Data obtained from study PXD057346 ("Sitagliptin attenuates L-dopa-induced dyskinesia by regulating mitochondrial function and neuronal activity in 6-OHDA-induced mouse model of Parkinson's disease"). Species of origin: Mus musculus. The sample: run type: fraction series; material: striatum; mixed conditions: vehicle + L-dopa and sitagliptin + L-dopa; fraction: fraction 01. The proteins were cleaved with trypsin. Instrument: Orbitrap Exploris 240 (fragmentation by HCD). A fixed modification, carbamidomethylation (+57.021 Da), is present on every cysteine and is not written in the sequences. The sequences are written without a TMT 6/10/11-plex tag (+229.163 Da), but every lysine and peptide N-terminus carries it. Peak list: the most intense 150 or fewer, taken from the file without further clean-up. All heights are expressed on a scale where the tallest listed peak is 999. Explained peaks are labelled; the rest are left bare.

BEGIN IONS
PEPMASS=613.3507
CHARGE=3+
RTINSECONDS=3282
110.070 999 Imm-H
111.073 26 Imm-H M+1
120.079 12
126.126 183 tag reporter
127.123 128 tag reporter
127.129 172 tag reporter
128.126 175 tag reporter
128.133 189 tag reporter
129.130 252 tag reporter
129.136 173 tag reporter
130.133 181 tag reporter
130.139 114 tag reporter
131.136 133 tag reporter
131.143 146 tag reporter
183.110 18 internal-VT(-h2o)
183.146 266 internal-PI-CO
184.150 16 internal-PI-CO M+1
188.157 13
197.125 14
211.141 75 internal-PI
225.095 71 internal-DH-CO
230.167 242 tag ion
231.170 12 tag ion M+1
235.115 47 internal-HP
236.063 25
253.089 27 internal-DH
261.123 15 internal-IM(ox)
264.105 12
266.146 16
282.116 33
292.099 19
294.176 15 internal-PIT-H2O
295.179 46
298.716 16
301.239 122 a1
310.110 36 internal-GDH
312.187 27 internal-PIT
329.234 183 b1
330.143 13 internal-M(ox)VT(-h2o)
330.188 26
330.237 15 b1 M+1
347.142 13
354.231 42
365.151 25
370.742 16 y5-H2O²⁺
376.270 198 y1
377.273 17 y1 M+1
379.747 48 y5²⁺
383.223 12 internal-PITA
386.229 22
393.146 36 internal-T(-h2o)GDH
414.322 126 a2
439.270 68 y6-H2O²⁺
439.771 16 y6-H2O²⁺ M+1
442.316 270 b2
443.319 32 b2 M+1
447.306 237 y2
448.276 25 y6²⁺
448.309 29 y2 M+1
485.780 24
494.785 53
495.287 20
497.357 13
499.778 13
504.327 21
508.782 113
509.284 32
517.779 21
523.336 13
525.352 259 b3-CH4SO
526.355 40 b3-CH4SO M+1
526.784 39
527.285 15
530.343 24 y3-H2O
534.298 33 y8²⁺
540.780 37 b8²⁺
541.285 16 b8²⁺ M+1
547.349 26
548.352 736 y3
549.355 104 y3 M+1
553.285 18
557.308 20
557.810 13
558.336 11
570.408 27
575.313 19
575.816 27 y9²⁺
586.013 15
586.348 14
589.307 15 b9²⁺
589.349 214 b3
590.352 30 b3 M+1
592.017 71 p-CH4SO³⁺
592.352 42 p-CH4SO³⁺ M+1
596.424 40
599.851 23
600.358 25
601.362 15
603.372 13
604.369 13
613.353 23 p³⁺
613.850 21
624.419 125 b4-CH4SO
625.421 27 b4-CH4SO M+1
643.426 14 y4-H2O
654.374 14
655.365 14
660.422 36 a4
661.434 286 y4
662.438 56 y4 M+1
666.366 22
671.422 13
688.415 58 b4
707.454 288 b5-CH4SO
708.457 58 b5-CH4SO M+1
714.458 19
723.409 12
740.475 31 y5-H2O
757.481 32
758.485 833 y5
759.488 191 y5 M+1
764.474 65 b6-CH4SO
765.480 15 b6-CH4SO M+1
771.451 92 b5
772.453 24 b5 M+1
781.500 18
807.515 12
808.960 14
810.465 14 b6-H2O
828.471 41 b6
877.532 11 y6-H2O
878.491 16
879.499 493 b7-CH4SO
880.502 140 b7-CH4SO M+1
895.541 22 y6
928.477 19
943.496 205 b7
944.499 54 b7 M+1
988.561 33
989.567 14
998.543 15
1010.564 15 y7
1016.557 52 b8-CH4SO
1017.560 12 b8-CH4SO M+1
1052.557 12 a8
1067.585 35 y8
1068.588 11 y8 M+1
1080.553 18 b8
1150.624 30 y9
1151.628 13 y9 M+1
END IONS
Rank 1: VIM(ox)VT(-h2o)GDHPITAK (confidence 90%)
Precursor error: -12.8 ppm
Bonds covered: 12 of 12
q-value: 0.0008
Measured neutral mass: 1837.030 Da
Residues the ladder does not order: none